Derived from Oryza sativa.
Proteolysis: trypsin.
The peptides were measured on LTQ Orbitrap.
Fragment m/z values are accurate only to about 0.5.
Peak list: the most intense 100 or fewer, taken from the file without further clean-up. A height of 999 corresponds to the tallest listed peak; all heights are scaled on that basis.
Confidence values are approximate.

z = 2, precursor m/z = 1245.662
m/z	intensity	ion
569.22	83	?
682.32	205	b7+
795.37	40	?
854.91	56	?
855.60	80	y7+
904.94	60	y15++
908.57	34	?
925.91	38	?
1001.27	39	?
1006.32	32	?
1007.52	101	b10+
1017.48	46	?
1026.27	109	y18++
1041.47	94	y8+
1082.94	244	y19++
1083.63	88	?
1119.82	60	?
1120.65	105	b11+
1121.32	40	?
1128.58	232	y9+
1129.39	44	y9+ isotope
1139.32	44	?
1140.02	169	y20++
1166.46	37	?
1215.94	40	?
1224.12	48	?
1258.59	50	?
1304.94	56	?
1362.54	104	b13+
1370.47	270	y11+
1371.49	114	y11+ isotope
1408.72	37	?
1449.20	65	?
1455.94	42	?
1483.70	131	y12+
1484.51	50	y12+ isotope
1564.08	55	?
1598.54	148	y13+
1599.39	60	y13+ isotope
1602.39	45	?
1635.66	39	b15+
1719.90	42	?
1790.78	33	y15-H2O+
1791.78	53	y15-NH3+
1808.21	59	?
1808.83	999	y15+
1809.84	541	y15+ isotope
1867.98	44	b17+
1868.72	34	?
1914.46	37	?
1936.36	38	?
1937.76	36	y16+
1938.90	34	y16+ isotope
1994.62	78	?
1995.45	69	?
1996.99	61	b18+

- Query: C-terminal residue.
  K = lysine.

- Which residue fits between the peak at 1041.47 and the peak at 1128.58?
  The gap is 87.11, which matches serine (S), residue mass 87.03.

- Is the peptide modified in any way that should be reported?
  No, nothing to report.

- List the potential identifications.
  LVIIGGEPLDILESWTMELFSK
Probability: 99%

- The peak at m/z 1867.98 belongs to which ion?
  m/z 1867.98 = b17+; the first 17 residues (LVIIGGEPLDILESWTM), charge 1+.

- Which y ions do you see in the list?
  y7, y8, y9, y11, y12, y13, y15, y16, y18, y19 and y20.

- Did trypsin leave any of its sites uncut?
  Zero.

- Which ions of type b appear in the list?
  b7, b10, b11, b13, b15, b17 and b18.